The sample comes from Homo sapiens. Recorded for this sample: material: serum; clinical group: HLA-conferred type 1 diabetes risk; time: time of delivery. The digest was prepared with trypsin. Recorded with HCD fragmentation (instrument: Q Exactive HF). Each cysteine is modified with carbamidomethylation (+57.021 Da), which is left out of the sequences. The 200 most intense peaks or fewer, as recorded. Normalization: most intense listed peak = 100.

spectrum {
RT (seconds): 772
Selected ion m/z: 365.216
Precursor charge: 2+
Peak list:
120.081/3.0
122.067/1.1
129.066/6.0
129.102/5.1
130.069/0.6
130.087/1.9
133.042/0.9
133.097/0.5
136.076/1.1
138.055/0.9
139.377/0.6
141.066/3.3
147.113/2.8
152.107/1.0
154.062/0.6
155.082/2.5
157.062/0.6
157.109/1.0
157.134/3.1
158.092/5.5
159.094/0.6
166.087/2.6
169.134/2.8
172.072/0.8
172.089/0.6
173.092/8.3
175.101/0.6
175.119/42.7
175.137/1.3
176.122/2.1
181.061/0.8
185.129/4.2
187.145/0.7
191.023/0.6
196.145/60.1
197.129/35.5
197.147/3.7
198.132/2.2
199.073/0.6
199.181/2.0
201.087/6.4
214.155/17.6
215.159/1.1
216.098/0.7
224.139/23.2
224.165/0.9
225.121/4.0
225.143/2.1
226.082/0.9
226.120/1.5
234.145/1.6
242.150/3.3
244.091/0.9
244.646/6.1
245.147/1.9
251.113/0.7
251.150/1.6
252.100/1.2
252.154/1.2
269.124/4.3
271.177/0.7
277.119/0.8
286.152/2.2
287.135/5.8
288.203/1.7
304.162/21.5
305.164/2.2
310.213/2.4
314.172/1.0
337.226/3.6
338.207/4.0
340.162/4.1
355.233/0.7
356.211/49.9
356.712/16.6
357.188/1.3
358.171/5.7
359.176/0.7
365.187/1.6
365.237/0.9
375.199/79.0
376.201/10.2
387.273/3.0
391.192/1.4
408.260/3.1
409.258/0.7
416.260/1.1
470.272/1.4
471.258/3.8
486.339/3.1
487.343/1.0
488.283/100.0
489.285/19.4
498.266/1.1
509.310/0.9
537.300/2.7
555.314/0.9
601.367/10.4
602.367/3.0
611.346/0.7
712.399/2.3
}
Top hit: GALLAER [moderate, 70%]; GALLEAR [very weak, 5%]
Neutral mass: 728.417 Da
Peak identities for the first candidate: {"175.119": "y1+", "304.162": "y2+", "375.199": "y3+", "488.283": "y4+", "244.646": "y4++", "601.367": "y5+", "129.066": "b2+", "242.150": "b3+", "355.233": "b4+", "555.314": "b6+", "157.109": "y1-H2O+", "158.092": "y1-NH3+", "286.152": "y2-H2O+", "287.135": "y2-NH3+", "357.188": "y3-H2O+", "358.171": "y3-NH3+", "470.272": "y4-H2O+", "471.258": "y4-NH3+", "224.139": "b3-H2O+", "337.226": "b4-H2O+", "408.260": "b5-H2O+", "537.300": "b6-H2O+", "214.155": "a3+", "356.211": "parent-H2O++", "157.134": "int(AL-CO)", "173.092": "int(AE-CO)", "185.129": "int(AL)", "201.087": "int(AE)", "314.172": "int(LAE)", "130.069": "b2+ M+1", "159.094": "y1-NH3+ M+1", "176.122": "y1+ M+1", "215.159": "a3+ M+1", "225.143": "b3-H2O+ M+1", "245.147": "y4++ M+1", "305.164": "y2+ M+1", "356.712": "parent-H2O++ M+1", "359.176": "y3-NH3+ M+1", "376.201": "y3+ M+1", "489.285": "y4+ M+1", "602.367": "y5+ M+1"}